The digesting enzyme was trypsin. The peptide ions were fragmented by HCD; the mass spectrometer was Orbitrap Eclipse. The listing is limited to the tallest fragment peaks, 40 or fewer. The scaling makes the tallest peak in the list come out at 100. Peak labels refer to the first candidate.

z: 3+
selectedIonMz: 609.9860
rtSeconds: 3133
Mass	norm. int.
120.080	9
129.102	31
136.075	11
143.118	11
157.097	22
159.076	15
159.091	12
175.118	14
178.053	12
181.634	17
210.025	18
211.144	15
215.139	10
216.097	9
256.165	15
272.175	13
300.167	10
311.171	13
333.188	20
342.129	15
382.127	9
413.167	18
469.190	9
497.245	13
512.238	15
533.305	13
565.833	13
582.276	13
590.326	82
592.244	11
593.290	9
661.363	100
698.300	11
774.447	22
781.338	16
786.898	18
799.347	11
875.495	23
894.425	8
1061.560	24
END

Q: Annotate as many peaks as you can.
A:
- y1, 175.118
- y3, 333.188
- y5, 533.305
- y6, 590.326
- y7, 661.363
- y8, 774.447
- y9, 875.495
- y10, 1061.560
- y15(2+), 786.898
- b2, 157.097
- b3, 256.165
- a2, 129.102
- int. GT, 159.076
- int. TL, 215.139
- int. AGS, 216.097
- int. PED, 342.129
- int. PEDA, 413.167
- int. PEDAV, 512.238
- int. PEDAVE(+57.02), 698.300

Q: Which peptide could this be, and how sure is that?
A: GVVPEDAVE(+57.02)TLAGSLGTR
Probability: 0.85

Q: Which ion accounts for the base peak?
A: The ion y7 gives the peak at m/z 661.363; it corresponds to the last 7 residues (AGSLGTR), charge 1+.

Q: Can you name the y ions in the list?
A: y1, y3, y5, y6, y7, y8, y9, y10 and y15.

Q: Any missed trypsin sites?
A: None were missed.